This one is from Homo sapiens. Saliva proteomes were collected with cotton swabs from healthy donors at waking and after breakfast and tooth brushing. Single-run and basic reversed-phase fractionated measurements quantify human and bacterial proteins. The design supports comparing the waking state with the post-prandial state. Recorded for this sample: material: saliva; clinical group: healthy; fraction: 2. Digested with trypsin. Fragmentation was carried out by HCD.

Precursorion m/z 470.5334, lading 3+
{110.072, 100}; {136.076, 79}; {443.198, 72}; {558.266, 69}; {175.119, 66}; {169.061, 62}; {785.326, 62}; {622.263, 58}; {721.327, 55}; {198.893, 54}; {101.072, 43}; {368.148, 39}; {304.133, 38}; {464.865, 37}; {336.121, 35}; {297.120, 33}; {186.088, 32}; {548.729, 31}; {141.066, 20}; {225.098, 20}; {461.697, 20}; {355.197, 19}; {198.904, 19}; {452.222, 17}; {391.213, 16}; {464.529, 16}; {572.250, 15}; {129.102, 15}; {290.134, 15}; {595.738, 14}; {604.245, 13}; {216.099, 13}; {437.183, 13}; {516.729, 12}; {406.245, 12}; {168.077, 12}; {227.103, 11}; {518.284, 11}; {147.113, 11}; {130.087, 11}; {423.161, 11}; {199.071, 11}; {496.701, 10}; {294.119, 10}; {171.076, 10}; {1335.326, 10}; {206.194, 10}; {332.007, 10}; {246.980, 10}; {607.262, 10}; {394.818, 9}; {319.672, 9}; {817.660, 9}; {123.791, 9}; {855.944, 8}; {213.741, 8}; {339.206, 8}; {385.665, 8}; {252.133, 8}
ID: QGQSSHYGQM[Oxidation]DR (prob. 0.99)
PTMs: oxidation on M10 | Chemical formula: C55H84N20O22S | Monoisotopic mass: 1408.5790 Da | Precursor mass error: -0.4 ppm | Source protein: Repetin (RPTN, Q6XPR3)
Peak annotations: {"a1": 101.072, "imm H": 110.072, "imm Y": 136.076, "b2-H2O": 168.077, "b2-NH3": 169.061, "y1": 175.119, "b2": 186.088, "internal QS": 216.099, "internal SH": 225.098, "b3-NH3": 297.120, "b6-H2O++": 304.133, "b7-H2O++": 385.665, "y3": 437.183, "y7++": 461.697, "parent-H2O+++": 464.529, "y8-NH3++": 496.701, "y9-CH4SO++": 516.729, "y9++": 548.729, "y5-CH4SO": 558.266, "b6-H2O": 607.262, "y5": 622.263, "y6-CH4SO": 721.327, "y6": 785.326}